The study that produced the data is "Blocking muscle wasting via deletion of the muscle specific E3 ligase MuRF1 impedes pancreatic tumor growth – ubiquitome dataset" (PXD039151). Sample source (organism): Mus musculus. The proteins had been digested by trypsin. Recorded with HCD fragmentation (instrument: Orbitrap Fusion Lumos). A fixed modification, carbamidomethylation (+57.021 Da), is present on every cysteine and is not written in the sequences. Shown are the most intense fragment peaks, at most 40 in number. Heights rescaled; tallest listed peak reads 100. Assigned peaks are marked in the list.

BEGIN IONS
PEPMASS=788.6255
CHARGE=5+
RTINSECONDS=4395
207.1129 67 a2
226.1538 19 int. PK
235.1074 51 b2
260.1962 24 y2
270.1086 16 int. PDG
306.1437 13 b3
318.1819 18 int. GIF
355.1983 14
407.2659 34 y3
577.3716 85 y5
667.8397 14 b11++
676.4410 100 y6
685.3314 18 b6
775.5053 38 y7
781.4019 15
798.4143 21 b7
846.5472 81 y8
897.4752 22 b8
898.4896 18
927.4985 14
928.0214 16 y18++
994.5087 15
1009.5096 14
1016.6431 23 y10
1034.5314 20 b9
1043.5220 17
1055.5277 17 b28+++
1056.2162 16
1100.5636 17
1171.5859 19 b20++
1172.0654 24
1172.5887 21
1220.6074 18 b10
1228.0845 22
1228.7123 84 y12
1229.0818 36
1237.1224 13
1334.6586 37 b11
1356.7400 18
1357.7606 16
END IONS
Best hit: YAAELHLVHWNPKYNTFGEALKQPDGIAVVGIFLK
Conf.: 99%
Modified residues: none
Molecular formula: C187H280N46O48
Monoisotopic mass: 3938.0883 Da
Cleavages seen: 18 of 34
Protein match: Carbonic anhydrase 3 (Ca3, P16015)
Protein's organism: Mus musculus
Residues whose order the peaks leave open: Y1-A2, E4-H6, P12-F17, G18-A20, L21-Q23, P24-D25, G26-I27, G31-I32, L34-K35